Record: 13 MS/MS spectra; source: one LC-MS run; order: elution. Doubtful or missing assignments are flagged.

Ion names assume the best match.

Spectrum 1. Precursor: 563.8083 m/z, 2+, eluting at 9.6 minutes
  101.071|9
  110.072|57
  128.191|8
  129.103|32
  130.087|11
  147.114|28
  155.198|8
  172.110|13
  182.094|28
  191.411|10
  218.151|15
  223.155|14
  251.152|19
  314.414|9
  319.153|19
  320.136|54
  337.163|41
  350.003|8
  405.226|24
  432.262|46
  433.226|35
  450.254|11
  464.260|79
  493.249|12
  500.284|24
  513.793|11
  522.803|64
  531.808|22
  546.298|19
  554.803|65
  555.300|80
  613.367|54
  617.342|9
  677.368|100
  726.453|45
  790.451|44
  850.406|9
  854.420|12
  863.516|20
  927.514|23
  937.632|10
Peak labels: 147.114 y1 +K, 218.151 y2 +A, 493.249 y4 +QM(ox), 677.368 y6 +LA, 790.451 y7 +I, 927.514 y8 +H, 464.260 y8²⁺, 337.163 b3 +QAH, 450.254 b4 +I, 129.103 y1-H2O, 130.087 y1-NH3, 500.284 y5-CH4SO, 613.367 y6-CH4SO, 726.453 y7-CH4SO, 863.516 y8-CH4SO, 432.262 y8-CH4SO²⁺, 182.094 b2-H2O, 319.153 b3-H2O, 320.136 b3-NH3, 433.226 b4-NH3, 546.298 b5-NH3, 617.342 b6-NH3, 101.071 a1, 172.110 a2, 531.808 precursor-CH4SO²⁺, 554.803 precursor-H2O²⁺, 555.300 precursor-NH3²⁺, 223.155 internal-HI-CO, 251.152 internal-HI, 110.072 imm(H)
Possible sequences:
#1 QAHILAQM(ox)AK - near certain, 99%

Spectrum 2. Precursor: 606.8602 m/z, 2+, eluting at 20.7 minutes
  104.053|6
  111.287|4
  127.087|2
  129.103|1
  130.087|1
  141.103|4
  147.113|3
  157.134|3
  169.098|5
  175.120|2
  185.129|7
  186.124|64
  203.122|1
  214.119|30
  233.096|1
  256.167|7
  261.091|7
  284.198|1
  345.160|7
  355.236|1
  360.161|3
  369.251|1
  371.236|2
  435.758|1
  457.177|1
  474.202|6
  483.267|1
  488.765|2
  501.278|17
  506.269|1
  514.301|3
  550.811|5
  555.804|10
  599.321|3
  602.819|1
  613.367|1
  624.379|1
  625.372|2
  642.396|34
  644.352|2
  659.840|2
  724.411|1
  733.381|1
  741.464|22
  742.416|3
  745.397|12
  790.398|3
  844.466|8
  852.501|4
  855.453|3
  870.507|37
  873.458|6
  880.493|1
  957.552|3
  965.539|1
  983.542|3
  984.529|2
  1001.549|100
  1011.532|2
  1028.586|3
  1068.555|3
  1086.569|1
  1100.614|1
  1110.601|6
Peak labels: 175.120 y1 +R, 644.352 y6, 745.397 y7 +T, 844.466 y8 +V, 957.552 y9 +L, 1028.586 y10 +A, 185.129 b2 +LA, 256.167 b3 +A, 369.251 b4 +L, 157.134 a2
Possible sequences:
#1 LAALVTNANAVR - very likely, 90%
Likely co-fragmented peptide: NVMEVPRLEK (2+, m/z 607.83): 147.113 y1, 214.119 b2, 345.160 b3, 474.202 b4, 642.396 y5, 741.464 y6, 870.507 y7, 1001.549 y8, 1068.555 b9, 1100.614 y9

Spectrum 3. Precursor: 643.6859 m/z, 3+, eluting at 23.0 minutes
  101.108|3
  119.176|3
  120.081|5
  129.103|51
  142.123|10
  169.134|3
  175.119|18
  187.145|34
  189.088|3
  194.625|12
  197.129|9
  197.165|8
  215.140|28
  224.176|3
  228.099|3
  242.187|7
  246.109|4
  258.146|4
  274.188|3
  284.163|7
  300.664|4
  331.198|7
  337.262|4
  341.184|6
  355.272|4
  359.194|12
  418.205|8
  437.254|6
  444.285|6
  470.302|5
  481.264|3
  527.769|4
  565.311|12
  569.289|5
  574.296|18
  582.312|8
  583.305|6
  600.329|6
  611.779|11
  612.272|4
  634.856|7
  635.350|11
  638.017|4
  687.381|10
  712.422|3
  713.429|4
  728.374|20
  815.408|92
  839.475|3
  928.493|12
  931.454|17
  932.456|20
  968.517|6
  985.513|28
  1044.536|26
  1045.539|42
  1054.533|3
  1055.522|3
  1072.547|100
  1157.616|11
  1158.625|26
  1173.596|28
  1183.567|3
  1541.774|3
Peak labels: 175.119 y1 +R, 194.625 y3²⁺ +GR, 600.329 y5 +PD, 300.664 y5²⁺, 481.264 y8²⁺ +FTL, 839.475 b7, 968.517 b8 +E, 582.312 y5-H2O, 1072.547 y9-H2O, 120.081 imm(F)
Possible sequences:
#1 VVRQNIEEFTLPDGRR - very likely, 90%

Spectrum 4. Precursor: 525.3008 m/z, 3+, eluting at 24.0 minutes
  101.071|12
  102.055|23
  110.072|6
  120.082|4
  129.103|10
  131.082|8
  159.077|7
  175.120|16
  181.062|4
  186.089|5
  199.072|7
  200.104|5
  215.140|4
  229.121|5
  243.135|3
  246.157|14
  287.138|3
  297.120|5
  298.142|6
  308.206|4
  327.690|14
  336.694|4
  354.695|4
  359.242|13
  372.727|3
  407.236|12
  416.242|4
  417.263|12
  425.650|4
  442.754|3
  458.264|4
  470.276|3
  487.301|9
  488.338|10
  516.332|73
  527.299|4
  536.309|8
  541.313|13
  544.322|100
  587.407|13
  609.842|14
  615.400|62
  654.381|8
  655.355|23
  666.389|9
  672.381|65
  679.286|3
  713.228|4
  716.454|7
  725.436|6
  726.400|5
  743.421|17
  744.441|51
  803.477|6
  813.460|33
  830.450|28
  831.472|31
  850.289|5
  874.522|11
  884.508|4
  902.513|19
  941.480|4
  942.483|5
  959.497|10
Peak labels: 175.120 y1 +R, 544.322 y5, 744.441 y7 +IS, 372.727 y7²⁺, 831.472 y8 +S, 416.242 y8²⁺, 541.313 y10²⁺ +LH, 666.389 y12²⁺ +HI, 243.135 b2 +IE, 743.421 b6, 830.450 b7 +S, 527.299 y5-NH3, 813.460 y8-H2O, 407.236 y8-H2O²⁺, 215.140 a2, 287.138 internal-SAQ, 101.071 imm(Q), 102.055 imm(E), 110.072 imm(H)
Possible sequences:
#1 IEHILHSISAQAVR - very likely, 85%
#2 something unlisted - long shot, 15%

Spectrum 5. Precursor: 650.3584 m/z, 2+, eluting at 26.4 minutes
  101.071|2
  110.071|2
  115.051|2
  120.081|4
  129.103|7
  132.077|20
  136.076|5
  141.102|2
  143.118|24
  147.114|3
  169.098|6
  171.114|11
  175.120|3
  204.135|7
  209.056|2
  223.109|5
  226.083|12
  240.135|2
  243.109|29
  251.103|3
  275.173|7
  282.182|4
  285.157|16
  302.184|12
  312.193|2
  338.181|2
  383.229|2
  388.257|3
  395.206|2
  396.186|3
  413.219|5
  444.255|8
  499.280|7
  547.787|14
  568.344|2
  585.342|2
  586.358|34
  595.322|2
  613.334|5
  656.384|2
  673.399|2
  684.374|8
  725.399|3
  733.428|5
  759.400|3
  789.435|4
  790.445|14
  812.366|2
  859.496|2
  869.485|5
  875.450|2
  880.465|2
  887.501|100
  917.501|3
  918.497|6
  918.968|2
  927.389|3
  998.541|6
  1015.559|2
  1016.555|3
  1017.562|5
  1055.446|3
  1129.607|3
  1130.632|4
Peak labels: 147.114 y1 +K, 204.135 y2 +G, 275.173 y3 +A, 388.257 y4 +L, 586.358 y6 +PT, 733.428 y7 +F, 790.445 y8 +G, 887.501 y9 +P, 444.255 y9²⁺, 1015.559 y10 +Q, 1129.607 y11 +N, 171.114 b2 +GI, 285.157 b3 +N, 413.219 b4 +Q, 129.103 y1-H2O, 568.344 y6-H2O, 869.485 y9-H2O, 998.541 y10-NH3, 499.280 y10-H2O²⁺, 613.334 y12-NH3²⁺, 395.206 b4-H2O, 396.186 b4-NH3, 143.118 a2, 243.109 internal-NQ, 312.193 internal-PTL, 383.229 internal-PTLA, 101.071 imm(Q), 120.081 imm(F), 1016.555 y10+i
Possible sequences:
#1 GINQPGFPTLAGK - near certain, 99%

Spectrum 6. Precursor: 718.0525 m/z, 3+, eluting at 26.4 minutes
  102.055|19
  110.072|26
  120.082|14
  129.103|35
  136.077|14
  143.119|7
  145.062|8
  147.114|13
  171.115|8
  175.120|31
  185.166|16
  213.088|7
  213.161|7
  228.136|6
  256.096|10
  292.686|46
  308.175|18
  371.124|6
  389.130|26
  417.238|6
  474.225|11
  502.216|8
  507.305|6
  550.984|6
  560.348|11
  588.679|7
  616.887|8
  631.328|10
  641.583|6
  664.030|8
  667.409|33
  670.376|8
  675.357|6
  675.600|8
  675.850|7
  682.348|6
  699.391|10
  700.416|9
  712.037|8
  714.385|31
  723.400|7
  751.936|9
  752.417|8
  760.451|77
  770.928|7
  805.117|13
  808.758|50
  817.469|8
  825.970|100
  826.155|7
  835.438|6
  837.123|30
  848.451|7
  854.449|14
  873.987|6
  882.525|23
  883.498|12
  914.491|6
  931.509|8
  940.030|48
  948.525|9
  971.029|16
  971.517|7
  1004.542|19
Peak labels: 175.120 y1 +R, 560.348 y9²⁺, 616.887 y10²⁺ +I, 667.409 y11²⁺ +T, 760.451 y12²⁺ +W, 825.970 y13²⁺ +M, 882.525 y14²⁺ +I, 940.030 y15²⁺ +D, 1004.542 y16²⁺ +E, 145.062 b2 +GS, 389.130 b4 +ED, 502.216 b5 +I, 751.936 y12-NH3²⁺, 817.469 y13-NH3²⁺, 873.987 y14-NH3²⁺, 931.509 y15-NH3²⁺, 256.096 b3-H2O, 371.124 b4-H2O, 474.225 a5, 712.037 precursor-H2O³⁺, 102.055 imm(E), 120.082 imm(F)
Possible sequences:
#1 GSEDIMWTIKFRNGTIKR - near certain, 99%

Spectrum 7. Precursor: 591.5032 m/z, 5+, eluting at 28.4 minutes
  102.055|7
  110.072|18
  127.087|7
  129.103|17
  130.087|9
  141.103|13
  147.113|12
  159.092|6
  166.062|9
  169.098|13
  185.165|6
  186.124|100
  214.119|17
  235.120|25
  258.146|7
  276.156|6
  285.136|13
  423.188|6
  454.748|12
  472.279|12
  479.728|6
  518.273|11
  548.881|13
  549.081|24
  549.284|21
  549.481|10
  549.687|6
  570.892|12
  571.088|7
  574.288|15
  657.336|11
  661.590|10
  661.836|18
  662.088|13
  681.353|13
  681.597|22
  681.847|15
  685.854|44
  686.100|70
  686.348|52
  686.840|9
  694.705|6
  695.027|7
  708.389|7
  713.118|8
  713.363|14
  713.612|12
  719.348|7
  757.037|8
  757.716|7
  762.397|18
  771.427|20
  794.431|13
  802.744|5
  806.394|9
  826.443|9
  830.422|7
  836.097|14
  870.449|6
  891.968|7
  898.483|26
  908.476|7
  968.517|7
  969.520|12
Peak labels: 147.113 y1 +K, 276.156 y2 +E, 472.279 y4 +PV, 771.427 y7 +GEL, 908.476 y8 +H, 454.748 y8²⁺, 762.397 y14²⁺, 826.443 y15²⁺ +K, 891.968 y16²⁺ +M, 694.705 y18³⁺ +WL, 836.097 y22³⁺, 548.881 y24⁵⁺ +PH, 214.119 b2 +NV, 549.284 b5 +PHT, 129.103 y1-H2O, 130.087 y1-NH3, 258.146 y2-H2O, 186.124 a2, 102.055 imm(E), 110.072 imm(H), 159.092 imm(W), 549.081 y24⁵⁺+i
Possible sequences:
#1 NVPHTGHEWLMKGAWLSTHGELPVEK - very likely, 90%

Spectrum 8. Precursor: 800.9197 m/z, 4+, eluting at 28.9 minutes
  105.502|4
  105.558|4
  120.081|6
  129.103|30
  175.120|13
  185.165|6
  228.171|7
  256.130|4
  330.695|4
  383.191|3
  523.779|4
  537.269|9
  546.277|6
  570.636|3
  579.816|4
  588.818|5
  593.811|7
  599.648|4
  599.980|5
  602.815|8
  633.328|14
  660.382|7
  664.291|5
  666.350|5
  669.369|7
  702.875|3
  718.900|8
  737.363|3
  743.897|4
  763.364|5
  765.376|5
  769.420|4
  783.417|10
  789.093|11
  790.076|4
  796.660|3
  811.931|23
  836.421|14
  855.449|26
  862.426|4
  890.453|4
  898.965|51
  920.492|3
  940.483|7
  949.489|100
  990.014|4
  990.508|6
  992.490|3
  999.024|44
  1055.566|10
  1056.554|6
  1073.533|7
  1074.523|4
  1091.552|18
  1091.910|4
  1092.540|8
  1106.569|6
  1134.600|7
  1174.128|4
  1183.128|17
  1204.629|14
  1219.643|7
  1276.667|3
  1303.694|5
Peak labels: 175.120 y1 +R, 660.382 y5, 330.695 y5²⁺, 669.369 y11²⁺, 718.900 y12²⁺ +V, 783.417 y13²⁺ +E, 811.931 y14²⁺ +G, 855.449 y15²⁺ +S, 570.636 y15³⁺, 898.965 y16²⁺ +S, 599.648 y16³⁺, 949.489 y17²⁺ +T, 633.328 y17³⁺, 999.024 y18²⁺ +V, 666.350 y18³⁺, 1055.566 y19²⁺ +L, 1134.600 y21²⁺ +GT, 1183.128 y22²⁺ +P, 789.093 y22³⁺, 228.171 b2 +VK, 765.376 b7, 383.191 b7²⁺, 836.421 b8 +A, 546.277 b11²⁺ +PGT, 1204.629 b12 +L, 602.815 b12²⁺, 1303.694 b13 +V, 702.875 b14²⁺ +T, 1106.569 b22²⁺, 890.453 y16-NH3²⁺, 940.483 y17-H2O²⁺, 990.014 y18-H2O²⁺, 1174.128 y22-H2O²⁺, 1073.533 b11-H2O, 1074.523 b11-NH3, 537.269 b11-H2O²⁺, 593.811 b12-H2O²⁺, 796.660 precursor-NH3⁴⁺, 256.130 internal-PGT, 120.081 imm(F), 599.980 y16³⁺+i, 990.508 y18-H2O²⁺+i
Possible sequences:
#1 VKSTFSDAPGTLVTSSGEVYKGTIDITRDR - near certain, 98%

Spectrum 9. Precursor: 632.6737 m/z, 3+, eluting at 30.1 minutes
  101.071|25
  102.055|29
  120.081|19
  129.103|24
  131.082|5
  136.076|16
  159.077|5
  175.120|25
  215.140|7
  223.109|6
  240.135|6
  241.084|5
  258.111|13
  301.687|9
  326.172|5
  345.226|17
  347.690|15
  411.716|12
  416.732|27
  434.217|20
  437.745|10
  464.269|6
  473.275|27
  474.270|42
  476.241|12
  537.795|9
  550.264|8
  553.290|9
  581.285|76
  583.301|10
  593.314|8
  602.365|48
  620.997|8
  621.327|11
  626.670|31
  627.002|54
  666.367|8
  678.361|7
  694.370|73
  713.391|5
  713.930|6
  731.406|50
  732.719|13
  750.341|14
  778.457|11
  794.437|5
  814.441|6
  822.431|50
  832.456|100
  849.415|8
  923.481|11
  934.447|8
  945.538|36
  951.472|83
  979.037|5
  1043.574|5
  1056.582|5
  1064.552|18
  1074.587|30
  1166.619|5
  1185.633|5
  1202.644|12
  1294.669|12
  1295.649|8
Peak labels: 832.456 y7, 416.732 y7²⁺, 945.538 y8 +L, 473.275 y8²⁺, 1074.587 y9 +E, 537.795 y9²⁺, 1202.644 y10 +K, 822.431 b8, 411.716 b8²⁺, 951.472 b9 +E, 476.241 b9²⁺, 1064.552 b10 +L, 129.103 y1-H2O, 814.441 y7-H2O, 464.269 y8-H2O²⁺, 1185.633 y10-NH3, 593.314 y10-NH3²⁺, 934.447 b9-NH3, 101.071 a2, 626.670 precursor-H2O³⁺, 627.002 precursor-NH3³⁺, 215.140 internal-LT, 102.055 imm(E), 136.076 imm(Y)
Possible sequences:
#1 GATSLTYKELINSLEEK - long shot, 25%
#2 TKFVTMNEIAERLESK - long shot, 10%
#3 something unlisted - likely, 65%
Another sequence also explains some of the peaks.

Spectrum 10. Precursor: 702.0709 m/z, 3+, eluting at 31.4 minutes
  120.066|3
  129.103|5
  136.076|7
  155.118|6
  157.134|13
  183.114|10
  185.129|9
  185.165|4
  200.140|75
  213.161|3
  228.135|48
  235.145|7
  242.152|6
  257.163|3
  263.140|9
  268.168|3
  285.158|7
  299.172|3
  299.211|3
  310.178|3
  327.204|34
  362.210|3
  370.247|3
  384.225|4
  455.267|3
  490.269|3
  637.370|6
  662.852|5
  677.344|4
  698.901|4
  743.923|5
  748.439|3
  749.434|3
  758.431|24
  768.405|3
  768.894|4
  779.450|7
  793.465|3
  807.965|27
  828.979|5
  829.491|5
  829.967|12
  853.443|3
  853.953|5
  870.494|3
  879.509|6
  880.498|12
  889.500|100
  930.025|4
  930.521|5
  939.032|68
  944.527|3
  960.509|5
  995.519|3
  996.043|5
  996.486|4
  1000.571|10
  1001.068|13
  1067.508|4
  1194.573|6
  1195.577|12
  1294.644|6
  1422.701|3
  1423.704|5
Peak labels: 120.066 y1 +T, 677.344 y7, 637.370 y12²⁺, 758.431 y14²⁺ +LE, 807.965 y15²⁺ +V, 889.500 y16²⁺ +Y, 939.032 y17²⁺ +V, 228.135 b2 +NL, 327.204 b3 +V, 490.269 b4 +Y, 880.498 y16-H2O²⁺, 930.025 y17-H2O²⁺, 930.521 y17-NH3²⁺, 310.178 b3-NH3, 200.140 a2, 299.211 a3, 157.134 internal-AI-CO, 185.129 internal-AI, 185.165 internal-LV-CO, 213.161 internal-LV, 235.145 internal-VY-CO, 257.163 internal-KQ, 263.140 internal-VY, 362.210 internal-VYV, 136.076 imm(Y)
Possible sequences:
#1 NLVYVLEAIRKQKAGEATT - very likely, 90%

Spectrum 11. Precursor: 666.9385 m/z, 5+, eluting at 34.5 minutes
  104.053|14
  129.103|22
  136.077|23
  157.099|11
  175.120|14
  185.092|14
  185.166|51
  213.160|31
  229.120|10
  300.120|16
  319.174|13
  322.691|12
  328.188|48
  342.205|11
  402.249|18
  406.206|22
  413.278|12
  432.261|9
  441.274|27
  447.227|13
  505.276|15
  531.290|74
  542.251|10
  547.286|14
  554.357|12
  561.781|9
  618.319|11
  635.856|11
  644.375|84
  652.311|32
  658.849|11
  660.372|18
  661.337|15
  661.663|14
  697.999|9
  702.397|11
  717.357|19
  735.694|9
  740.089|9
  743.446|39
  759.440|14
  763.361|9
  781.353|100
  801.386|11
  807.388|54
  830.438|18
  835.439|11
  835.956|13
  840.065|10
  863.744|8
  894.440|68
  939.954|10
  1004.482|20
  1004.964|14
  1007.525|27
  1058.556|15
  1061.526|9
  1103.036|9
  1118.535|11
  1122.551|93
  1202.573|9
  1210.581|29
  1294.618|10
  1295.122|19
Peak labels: 175.120 y1 +R, 402.249 y3 +QV, 531.290 y4 +E, 644.375 y5 +I, 322.691 y5²⁺, 743.446 y6 +V, 185.092 b2 +SP, 300.120 b3 +D, 1210.581 b21²⁺, 807.388 b21³⁺, 1294.618 b23²⁺ +PA, 505.276 y9-NH3²⁺, 157.099 a2, 342.205 internal-VIE, 1295.122 b23²⁺+i
Possible sequences:
#1 SPDLDFTDENGHAHRLWVITDPAVIEQVR - very likely, 90%

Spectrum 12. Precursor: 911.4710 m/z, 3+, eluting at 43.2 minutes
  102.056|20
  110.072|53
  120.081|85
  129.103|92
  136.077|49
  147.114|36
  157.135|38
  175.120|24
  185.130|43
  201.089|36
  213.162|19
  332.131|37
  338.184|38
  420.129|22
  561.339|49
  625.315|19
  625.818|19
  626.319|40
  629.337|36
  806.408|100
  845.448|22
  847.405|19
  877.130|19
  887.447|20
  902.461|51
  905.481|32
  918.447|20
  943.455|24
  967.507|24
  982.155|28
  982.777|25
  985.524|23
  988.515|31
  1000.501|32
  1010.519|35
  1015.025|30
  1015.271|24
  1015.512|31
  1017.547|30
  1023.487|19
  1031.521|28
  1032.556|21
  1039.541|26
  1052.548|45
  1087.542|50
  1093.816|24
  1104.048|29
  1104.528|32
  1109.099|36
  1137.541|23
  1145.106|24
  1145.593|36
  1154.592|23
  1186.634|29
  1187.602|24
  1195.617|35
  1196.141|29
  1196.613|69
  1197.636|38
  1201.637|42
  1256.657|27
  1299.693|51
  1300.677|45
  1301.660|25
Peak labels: 175.120 y1 +R, 338.184 y2 +Y, 806.408 y6, 943.455 y7 +H, 1000.501 y8 +G, 1087.542 y9 +S, 1052.548 y18²⁺, 1109.099 y19²⁺ +L, 201.089 b2 +AE, 332.131 b3 +M, 629.337 b6 +LAL, 1015.512 b9 +EKE, 1256.657 b12 +ALG, 905.481 precursor-H2O³⁺, 102.056 imm(E), 110.072 imm(H), 136.077 imm(Y)
Possible sequences:
#1 AEMLALEKEALGLYISGHPLEEYR - very likely, 90%

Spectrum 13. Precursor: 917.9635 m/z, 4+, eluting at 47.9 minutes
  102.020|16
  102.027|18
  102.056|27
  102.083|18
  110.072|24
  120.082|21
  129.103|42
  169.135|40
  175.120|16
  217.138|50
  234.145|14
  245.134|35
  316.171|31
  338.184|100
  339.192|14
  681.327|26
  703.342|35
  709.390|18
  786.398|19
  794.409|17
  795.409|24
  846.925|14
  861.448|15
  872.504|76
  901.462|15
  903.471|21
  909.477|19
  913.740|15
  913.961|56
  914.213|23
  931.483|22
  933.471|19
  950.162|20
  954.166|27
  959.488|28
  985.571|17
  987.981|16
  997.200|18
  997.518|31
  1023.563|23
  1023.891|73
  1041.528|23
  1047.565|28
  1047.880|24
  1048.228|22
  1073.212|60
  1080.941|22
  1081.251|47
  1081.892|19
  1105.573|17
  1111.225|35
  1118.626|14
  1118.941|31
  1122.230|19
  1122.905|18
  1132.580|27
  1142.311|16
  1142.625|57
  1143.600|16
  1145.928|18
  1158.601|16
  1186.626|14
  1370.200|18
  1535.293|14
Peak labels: 175.120 y1 +R, 338.184 y2 +Y, 681.327 y5 +IDD, 794.409 y6 +L, 703.342 y11²⁺, 1132.580 b19²⁺, 1111.225 b28³⁺, 102.056 imm(E), 110.072 imm(H), 120.082 imm(F)
Possible sequences:
#1 LGDWAERIGWEKFFEKTGIPFTEHLIDDYR - toss-up, 60%
#2 something unlisted - toss-up, 40%

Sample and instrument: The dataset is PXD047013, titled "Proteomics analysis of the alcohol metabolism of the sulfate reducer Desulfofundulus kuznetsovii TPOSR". In terms of species, the sample is from Desulfofundulus sp. TPOSR. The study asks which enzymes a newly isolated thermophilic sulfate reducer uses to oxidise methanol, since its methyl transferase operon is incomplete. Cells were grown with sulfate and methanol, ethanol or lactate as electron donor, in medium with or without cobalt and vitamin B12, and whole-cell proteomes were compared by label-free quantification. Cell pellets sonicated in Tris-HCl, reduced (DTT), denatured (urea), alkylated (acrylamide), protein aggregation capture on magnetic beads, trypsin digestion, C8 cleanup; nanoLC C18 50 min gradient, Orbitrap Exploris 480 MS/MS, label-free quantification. Experimental condition: strain: TPOSR (DSM 110707); genome: GCF_011393055.1; material: cells; treatment: lactate (20 mM) as electron donor; time: mid-exponential phase. For digestion, trypsin was used. Measured on Orbitrap Exploris 480 (HCD).